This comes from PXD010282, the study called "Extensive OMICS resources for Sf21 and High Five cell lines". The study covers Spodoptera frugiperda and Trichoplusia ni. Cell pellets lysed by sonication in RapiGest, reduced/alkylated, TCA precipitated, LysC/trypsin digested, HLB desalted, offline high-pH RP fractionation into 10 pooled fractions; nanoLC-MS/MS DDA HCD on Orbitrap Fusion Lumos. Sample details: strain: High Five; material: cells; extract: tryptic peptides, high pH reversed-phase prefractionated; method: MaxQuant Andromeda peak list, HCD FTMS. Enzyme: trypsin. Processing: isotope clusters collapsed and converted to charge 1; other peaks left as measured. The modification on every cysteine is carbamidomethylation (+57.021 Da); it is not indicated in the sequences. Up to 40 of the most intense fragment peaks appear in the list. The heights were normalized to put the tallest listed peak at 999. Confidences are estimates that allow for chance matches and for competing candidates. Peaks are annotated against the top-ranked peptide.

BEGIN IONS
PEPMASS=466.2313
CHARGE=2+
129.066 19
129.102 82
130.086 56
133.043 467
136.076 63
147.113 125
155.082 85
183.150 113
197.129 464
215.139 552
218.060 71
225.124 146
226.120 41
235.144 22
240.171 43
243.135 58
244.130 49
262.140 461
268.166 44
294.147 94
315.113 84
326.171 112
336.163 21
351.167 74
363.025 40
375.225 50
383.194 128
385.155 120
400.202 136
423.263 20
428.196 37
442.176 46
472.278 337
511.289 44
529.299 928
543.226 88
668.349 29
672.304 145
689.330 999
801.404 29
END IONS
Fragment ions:
y1	147.113
y2	262.140
y3	375.225
y4	472.278
y5	529.299
y6	689.330
b2	243.135
y1-H2O	129.102
y1-NH3	130.086
y2-H2O	244.130
y5-H2O	511.289
y6-NH3	672.304
y6-H2O^2	336.163
b2-H2O	225.124
b3-H2O	385.155
b4-H2O	442.176
a2	215.139
internal-GP	155.082
internal-CG	218.060
internal-GPI	268.166
internal-CGP	315.113
internal-PID	326.171
internal-GPID	383.194
internal-LCGP	428.196
immonium C(cam)	133.043
Ranked matches:
- ELCGPIDK (prob. 0.99)
Modified residues: only the fixed ones
Formula: C39H66N10O14S
Intensity explained: 80%
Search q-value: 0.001
Species: Trichoplusia ni
Observed mass: 930.448 Da